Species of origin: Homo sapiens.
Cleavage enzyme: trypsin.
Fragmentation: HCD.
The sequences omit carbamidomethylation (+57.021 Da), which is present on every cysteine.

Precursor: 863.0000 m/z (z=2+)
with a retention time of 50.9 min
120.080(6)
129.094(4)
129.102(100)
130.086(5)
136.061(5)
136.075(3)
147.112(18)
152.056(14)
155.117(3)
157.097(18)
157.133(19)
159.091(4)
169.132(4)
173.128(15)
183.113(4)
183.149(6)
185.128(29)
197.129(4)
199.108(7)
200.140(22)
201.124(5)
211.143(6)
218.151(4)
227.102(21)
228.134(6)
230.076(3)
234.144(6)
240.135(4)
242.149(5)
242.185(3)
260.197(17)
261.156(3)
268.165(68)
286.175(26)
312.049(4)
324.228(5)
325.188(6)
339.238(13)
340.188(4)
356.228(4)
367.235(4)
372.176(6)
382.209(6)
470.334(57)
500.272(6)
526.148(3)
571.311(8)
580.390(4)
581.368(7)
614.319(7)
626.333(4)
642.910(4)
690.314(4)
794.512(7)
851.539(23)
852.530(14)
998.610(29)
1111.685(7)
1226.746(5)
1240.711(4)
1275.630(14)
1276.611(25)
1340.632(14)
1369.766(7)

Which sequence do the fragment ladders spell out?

Neutral mass 1723.985 Da (precursor m/z 863.0000, 2+).

y series, C-terminal residue first, counted from water plus a proton (19.018):
y1 147.112: +128.094 = K
y2 260.197: +113.085 = L/I
y4 470.334: +210.137 = a gap that could be L/I + P
y ion 794.512: +324.178 = a stretch of undetermined residues
y ion 851.539: +57.027 = G
y ion 998.610: +147.071 = F
y ion 1111.685: +113.075 = L/I
y ion 1369.766: +258.081 = a gap consistent with E + E
Step from the last y ion to MH+: 355.23 = a stretch of undetermined residues

b ladder, read from the N-terminal end, beginning with a proton (1.007):
b ion 157.097: +156.090 = a gap that could be R, or G + V
b ion 228.134: +71.037 = A
b ion 356.228: +128.094 = K
b ion 614.319: +258.091 = a gap consistent with E + E

Result: <gap 156.090>AK<gap 258.091>LFG<gap 324.178><gap 210.137>LK, incomplete where a mass is shown. Mass does not tell L from I, so L stands for either.

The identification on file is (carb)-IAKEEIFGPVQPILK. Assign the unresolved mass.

Gap 156.090 -> (carb)-I (156.090)
Gap 258.091 -> EE (258.085)
Gap 324.178 -> PVQ (324.180)
Gap 210.137 -> PI (210.137)
Whole peptide: calculated 1723.987 Da, measured 1723.985.

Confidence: 99%
What each peak is: 120.080 [imm(F)]; 129.102 [a1]; 130.086 [y1-NH3]; 147.112 [y1]; 157.097 [b1]; 169.132 [internal-PV-CO]; 183.149 [internal-PI-CO]; 197.129 [internal-PV]; 200.140 [a2]; 211.143 [internal-PI]; 228.134 [b2]; 242.185 [y2-H2O]; 260.197 [y2]; 324.228 [internal-PIL]; 325.188 [internal-PVQ]; 356.228 [b3]; 372.176 [internal-EEI]; 382.209 [internal-GPVQ]; 470.334 [y4]; 500.272 [internal-KEEI]; 581.368 [y5-NH3]; 614.319 [b5]; 794.512 [y7]; 851.539 [y8]; 998.610 [y9]; 1111.685 [y10]; 1369.766 [y12]